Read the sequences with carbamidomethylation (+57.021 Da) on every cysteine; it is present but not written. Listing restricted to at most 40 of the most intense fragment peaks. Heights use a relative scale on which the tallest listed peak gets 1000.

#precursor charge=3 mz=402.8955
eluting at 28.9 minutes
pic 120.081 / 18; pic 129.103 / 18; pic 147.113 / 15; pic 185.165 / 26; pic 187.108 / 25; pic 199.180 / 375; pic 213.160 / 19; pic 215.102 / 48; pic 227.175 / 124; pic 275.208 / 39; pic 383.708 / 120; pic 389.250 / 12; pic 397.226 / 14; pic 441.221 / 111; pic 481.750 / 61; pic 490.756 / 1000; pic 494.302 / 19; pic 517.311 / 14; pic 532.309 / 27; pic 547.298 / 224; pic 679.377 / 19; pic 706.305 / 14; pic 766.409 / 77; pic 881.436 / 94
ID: LIVDSFQEKK, 99%
PTMs: none | Precursor mass error: -0.8 ppm | Intensity explained: 97% | Measured neutral mass: 1205.665 Da
Peak labels: y1 = 147.113, y2 = 275.208, y4 = 532.309, y5 = 679.377, y6 = 766.409, y6 2+ = 383.708, y7 = 881.436, y7 2+ = 441.221, y8 2+ = 490.756, y9 2+ = 547.298, b2 = 227.175, y1-H2O = 129.103, y8-H2O 2+ = 481.750, a2 = 199.180, int IV-CO = 185.165, int VD-CO = 187.108, int IV = 213.160, int VD = 215.102, imm F = 120.081

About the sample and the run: Recorded for this sample: run type: standard. Fragmentation was done with HCD. The peptides are synthetic standards.